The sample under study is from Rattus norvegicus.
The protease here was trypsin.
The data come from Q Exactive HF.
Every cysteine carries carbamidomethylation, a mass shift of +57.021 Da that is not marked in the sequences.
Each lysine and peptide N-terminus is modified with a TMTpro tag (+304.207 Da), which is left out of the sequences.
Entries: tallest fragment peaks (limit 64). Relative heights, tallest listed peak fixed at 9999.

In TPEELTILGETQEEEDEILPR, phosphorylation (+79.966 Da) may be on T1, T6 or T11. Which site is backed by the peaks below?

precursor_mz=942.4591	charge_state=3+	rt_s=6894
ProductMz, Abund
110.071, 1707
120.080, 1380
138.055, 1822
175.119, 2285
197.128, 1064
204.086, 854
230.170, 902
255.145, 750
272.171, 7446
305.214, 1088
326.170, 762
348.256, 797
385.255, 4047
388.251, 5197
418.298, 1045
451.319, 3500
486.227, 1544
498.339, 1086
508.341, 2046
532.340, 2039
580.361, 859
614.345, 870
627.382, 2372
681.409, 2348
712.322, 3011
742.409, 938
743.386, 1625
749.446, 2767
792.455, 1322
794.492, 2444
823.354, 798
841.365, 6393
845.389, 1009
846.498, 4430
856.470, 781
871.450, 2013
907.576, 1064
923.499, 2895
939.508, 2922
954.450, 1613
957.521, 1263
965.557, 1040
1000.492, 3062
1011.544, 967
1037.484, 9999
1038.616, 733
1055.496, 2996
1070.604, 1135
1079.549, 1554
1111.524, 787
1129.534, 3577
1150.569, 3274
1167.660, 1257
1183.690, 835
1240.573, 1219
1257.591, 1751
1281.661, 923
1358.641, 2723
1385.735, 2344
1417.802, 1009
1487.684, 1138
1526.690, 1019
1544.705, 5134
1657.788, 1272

Site assignment: T1 (T[+79.9663]PEELTILGETQEEEDEILPR). Judged by b3 at 712.322, b4 at 841.365 and b5 at 954.450, the fit is to T1 and not to T6. Compatible with b3 at 712.322, b4 at 841.365 and y13 at 1544.705: T1. Not compatible: T11.

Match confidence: 0.99
Peak assignments: y1 at 175.119; y2 at 272.171; y3 at 385.255; y4 at 498.339; y5 at 627.382; y6 at 742.409; y7 at 871.450; y8 at 1000.492; y9 at 1129.534; y10 at 1257.591; y11 at 1358.641; y12 at 1487.684; y13 at 1544.705; y14 at 1657.788; b1 at 486.227; b3 at 712.322; b4 at 841.365; b5 at 954.450; b6 at 1055.496; b8 at 1281.661; y2-NH3 at 255.145; y9-H2O at 1111.524; y10-NH3 at 1240.573; y13-H2O at 1526.690; b3-H3PO4 at 614.345; b4-H3PO4 at 743.386; b4-H2O at 823.354; b5-H3PO4 at 856.470; b6-H3PO4 at 957.521; b6-H2O at 1037.484; b7-H3PO4 at 1070.604; b7-H2O at 1150.569; b8-H3PO4 at 1183.690; cleaved tag at 305.214